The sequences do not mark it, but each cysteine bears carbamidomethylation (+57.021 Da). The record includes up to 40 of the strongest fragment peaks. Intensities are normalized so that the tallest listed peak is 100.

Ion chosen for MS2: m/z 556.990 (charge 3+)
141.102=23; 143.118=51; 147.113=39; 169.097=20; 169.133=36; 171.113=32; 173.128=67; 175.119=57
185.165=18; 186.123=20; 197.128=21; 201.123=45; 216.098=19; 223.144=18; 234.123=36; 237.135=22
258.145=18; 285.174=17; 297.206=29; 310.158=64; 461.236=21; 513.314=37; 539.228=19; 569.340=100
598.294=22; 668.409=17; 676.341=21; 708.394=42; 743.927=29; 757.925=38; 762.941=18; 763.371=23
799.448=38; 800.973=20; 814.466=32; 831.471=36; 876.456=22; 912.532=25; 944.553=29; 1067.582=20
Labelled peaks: 175.119 -> y1; 186.123 -> y3 2+; 234.123 -> a2; 285.174 -> y5 2+; 461.236 -> internal-YVPT; 569.340 -> y5; 668.409 -> y6; 831.471 -> y7; 944.553 -> y8
Putative IDs:
1. NFVVKHLYVPTVPR (confidence 0.90)
Molecular formula: C80H125N21O18; Theoretical neutral mass: 1667.9511 Da; Intensity explained: 27%; Bonds covered: 6 of 13; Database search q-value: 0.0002; Protein: transketolase (Tkt, Q9VHN7); Position in protein: 585-598; Protein's organism: Drosophila melanogaster; Neutral mass: 1667.948 Da; Residues the ladder does not order: N1-H6, P10-T11, V12-P13

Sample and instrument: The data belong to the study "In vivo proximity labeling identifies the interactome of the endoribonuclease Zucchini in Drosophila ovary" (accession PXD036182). This sample is of Drosophila melanogaster origin. Sample conditions: material: ovary; genotype: transgenic Zucchini-TurboID; treatment: bait: Zucchini-TurboID; extract: streptavidin-enriched biotinylated peptides. The protease used was trypsin. Instrument: Orbitrap Eclipse (fragmentation by HCD).